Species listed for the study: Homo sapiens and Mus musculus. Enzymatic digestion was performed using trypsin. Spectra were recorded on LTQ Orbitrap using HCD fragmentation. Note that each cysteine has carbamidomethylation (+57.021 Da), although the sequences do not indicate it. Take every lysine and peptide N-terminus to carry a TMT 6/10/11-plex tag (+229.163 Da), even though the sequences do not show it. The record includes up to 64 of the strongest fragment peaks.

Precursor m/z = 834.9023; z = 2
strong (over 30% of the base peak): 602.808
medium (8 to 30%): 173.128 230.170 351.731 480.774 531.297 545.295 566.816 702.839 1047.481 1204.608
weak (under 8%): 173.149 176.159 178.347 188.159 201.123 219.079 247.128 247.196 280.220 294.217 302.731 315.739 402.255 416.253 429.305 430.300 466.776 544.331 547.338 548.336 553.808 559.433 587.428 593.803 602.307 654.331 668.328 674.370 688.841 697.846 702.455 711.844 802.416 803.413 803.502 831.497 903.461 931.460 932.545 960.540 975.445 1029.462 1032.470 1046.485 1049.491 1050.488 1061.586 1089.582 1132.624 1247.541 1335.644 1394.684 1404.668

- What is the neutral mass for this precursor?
  1667.790 Da = 2 × (m/z − 1.00728).

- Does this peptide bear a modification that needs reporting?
  The answer is no.

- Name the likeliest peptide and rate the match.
  KDEEEDMSLD (0.99)

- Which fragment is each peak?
  173.128: SL-CO internal, 201.123: SL internal, 219.079: MS internal, 230.170: intact tag, 247.128: y(2), 545.295: b(5)^2, 559.433: a(1), 587.428: b(1), 593.803: b(6)-H2O^2, 602.808: b(6)^2, 668.328: b(7)^2, 702.455: b(2), 702.839: b(8)-H2O^2, 711.844: b(8)^2, 803.502: a(3), 831.497: b(3), 932.545: a(4), 960.540: b(4), 1061.586: a(5), 1089.582: b(5), 1204.608: b(6), 1335.644: b(7), 1404.668: b(8)-H2O

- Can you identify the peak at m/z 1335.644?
  For m/z 1335.644, the assignment is b(7): the first 7 residues (KDEEEDM), charge 1+.

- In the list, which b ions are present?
  b1, b2, b3, b4, b5, b6, b7 and b8.